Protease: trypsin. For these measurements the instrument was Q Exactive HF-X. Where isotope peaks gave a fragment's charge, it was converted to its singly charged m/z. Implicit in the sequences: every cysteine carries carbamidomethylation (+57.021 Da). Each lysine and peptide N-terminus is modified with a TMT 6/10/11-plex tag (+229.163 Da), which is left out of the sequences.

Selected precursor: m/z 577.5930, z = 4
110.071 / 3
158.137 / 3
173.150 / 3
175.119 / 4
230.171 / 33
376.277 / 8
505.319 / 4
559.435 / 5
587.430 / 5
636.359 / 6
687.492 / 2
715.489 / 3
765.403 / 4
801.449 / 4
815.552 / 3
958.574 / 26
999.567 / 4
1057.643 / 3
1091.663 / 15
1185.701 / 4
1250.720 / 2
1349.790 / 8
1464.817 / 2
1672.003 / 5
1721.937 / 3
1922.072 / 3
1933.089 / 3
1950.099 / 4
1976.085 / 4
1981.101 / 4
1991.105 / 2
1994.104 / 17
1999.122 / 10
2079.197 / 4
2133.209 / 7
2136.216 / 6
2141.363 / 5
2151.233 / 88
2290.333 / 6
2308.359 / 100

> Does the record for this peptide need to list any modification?
None.

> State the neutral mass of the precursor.
2306.343 Da, the result of (m/z minus 1.00728) times 4.

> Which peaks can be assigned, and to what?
[(230.171, "whole tag"), (376.277, "y1+"), (505.319, "y2+"), (559.435, "a1+"), (587.430, "b1+"), (636.359, "y3+"), (687.492, "a2+"), (715.489, "b2+"), (765.403, "y4+"), (815.552, "a3+"), (958.574, "b4+"), (1057.643, "b5+"), (1185.701, "b6+"), (1250.720, "y6+"), (1349.790, "y7+"), (1464.817, "y8+"), (1672.003, "b8+")]

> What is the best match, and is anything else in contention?
KQQDVQKEMEK (confidence 99%)

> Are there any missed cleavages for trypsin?
2 altogether: after K1 and K7.